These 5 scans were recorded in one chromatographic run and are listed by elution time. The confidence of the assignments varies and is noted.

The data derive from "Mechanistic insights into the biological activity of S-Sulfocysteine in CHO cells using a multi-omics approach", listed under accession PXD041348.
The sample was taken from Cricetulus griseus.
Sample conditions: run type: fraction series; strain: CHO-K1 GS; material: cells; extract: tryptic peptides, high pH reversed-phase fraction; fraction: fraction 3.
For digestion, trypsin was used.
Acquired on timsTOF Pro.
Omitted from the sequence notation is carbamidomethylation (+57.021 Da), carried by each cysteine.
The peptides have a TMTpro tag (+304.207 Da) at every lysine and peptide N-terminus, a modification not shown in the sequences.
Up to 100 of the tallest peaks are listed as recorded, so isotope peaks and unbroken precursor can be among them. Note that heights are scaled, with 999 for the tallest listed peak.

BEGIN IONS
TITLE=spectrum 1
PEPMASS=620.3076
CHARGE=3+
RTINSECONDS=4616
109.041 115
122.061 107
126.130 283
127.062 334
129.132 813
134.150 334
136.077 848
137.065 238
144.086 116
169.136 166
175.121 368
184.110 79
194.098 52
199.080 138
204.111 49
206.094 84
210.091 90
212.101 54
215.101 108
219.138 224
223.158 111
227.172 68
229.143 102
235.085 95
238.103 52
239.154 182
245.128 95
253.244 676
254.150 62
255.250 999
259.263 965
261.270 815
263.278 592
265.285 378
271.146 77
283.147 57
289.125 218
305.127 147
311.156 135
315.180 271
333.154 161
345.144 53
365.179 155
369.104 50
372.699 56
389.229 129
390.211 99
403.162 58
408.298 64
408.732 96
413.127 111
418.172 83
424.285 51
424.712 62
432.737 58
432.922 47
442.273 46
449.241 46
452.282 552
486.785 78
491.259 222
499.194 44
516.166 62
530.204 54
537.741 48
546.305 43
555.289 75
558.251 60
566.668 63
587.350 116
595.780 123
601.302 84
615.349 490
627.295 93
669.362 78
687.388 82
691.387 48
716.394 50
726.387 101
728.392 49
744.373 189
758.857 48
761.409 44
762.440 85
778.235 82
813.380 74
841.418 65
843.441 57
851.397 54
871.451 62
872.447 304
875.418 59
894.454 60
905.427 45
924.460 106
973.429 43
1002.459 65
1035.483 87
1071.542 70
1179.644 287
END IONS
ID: unassigned

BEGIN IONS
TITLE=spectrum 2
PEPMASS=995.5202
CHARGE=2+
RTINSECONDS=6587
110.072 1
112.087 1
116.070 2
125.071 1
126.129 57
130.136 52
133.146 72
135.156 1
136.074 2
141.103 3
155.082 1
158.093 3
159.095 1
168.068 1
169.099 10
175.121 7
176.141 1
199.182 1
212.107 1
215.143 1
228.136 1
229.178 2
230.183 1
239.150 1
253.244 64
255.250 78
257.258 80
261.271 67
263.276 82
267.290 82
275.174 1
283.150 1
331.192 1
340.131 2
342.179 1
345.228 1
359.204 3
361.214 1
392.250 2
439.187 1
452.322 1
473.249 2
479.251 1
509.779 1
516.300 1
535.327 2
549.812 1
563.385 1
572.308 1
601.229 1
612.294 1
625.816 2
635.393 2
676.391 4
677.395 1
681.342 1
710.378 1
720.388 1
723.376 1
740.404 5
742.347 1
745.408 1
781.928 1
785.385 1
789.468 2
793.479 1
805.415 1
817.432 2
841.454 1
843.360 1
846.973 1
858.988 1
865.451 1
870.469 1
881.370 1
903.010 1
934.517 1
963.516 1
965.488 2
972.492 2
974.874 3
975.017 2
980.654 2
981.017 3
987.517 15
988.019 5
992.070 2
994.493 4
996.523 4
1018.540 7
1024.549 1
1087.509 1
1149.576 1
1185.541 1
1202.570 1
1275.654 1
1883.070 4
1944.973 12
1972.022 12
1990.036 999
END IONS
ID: SGNLLNDMTPAVNPSR, probability 0.60; alternatively something unlisted, probability 0.40
Fragment assignments:
mz,ion
112.087,R-17 immonium
126.129,tag reporter
130.136,tag reporter
133.146,tag reporter
135.156,tag reporter
158.093,y1-17
159.095,y1-17 isotope
175.121,y1
342.179,y3-17
359.204,y3
392.250,b1
473.249,y4
572.308,y5
676.391,b4
677.395,b4 isotope
723.376,y7-17
740.404,y7
789.468,b5
841.454,y8
972.492,y9
1018.540,b7
1087.509,y10
1149.576,b8
1990.036,prec

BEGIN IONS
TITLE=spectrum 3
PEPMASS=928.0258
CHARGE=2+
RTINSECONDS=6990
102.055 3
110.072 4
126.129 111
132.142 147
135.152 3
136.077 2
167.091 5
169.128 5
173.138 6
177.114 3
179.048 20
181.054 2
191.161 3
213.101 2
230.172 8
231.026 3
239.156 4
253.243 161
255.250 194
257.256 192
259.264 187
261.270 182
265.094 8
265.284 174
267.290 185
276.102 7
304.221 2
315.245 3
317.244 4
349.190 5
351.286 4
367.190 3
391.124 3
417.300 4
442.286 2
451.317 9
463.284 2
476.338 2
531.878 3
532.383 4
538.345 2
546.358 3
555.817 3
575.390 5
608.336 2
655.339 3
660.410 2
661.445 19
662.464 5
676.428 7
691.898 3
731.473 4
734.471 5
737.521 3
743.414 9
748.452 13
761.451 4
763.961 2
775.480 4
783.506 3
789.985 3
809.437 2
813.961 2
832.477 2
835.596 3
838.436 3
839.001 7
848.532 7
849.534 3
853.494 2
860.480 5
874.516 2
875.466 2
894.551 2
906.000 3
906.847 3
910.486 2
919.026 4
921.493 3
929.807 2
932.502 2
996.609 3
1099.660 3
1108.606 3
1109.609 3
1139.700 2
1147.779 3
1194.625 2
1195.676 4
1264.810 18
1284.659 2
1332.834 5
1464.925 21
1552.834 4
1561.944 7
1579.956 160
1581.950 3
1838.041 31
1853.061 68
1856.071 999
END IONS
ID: KVLISDSLDPC, probability 0.90
Error: -2.6 ppm
Explained intensity: 16%
Species: Cricetulus griseus
Fragment assignments:
mz,ion
126.129,tag reporter
132.142,tag reporter
135.152,tag reporter
179.048,y1
276.102,y2
391.124,y3
575.390,b5^2
676.428,b7^2
737.521,b1
839.001,b10^2
919.026,prec-18^2
1264.810,b6
1464.925,b8
1561.944,b9-18
1579.956,b9

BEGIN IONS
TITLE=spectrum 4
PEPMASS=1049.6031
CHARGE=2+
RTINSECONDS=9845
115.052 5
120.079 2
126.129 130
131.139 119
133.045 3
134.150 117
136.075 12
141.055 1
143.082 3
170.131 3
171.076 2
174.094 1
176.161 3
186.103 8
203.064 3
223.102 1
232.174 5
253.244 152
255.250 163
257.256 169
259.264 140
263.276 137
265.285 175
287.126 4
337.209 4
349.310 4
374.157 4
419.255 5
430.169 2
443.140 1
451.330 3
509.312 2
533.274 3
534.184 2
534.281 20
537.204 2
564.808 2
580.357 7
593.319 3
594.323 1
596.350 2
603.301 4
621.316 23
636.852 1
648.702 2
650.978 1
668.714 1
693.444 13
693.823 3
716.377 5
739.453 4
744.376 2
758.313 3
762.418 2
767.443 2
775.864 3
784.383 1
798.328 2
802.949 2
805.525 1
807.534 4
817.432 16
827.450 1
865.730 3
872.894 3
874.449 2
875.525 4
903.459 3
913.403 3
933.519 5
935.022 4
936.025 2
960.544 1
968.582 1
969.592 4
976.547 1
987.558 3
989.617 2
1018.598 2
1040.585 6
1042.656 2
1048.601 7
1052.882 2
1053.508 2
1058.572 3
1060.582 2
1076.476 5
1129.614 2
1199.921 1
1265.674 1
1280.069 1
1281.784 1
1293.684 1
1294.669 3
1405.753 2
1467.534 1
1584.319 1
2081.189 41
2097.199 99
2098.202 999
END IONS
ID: NDSPVGLAAYILEK, probability 0.90
Error: -2.4 ppm
Explained intensity: 55%
Fragment assignments:
mz,ion
126.129,tag reporter
131.139,tag reporter
134.150,tag reporter
136.075,Y immonium
419.255,b1
534.281,b2
580.357,y2
593.319,a3
594.323,a3 isotope
603.301,b3-18
621.316,b3
693.444,y3
739.453,y11^2
817.432,b5
874.449,b6
969.592,y5
987.558,b7
1040.585,prec-18^2
1058.572,b8
1129.614,b9
1281.784,y9
1405.753,b11
2098.202,prec

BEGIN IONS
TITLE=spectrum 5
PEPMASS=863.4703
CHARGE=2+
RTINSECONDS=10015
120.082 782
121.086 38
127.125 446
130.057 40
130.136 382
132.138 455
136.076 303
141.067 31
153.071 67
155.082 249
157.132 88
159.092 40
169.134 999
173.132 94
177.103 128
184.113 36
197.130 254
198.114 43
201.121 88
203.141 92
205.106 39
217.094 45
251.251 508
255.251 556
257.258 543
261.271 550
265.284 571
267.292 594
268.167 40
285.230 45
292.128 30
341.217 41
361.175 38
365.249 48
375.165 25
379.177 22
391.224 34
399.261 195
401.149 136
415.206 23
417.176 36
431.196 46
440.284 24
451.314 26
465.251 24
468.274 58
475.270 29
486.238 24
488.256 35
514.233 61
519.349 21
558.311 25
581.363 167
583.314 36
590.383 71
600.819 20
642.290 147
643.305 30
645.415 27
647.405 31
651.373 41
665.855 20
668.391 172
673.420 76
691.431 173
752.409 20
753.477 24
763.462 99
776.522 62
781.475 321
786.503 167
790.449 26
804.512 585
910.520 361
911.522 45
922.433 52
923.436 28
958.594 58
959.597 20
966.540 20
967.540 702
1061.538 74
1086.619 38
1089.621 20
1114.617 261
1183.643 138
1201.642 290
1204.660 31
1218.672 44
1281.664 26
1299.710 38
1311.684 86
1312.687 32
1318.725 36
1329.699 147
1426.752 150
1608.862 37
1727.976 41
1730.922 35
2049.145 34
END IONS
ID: TLATLPGMDLQYV, probability 0.80; alternatively something unlisted, probability 0.20
Fragment assignments:
mz,ion
127.125,tag reporter
130.136,tag reporter
132.138,tag reporter
136.076,Y immonium
519.349,b2
590.383,b3
673.420,b4-18
691.431,b4
776.522,a5
786.503,b5-18
804.512,b5
922.433,y8
923.436,y8 isotope
958.594,b7
959.597,b7 isotope
1089.621,b8
1204.660,b9
1299.710,b10-18
1608.862,b12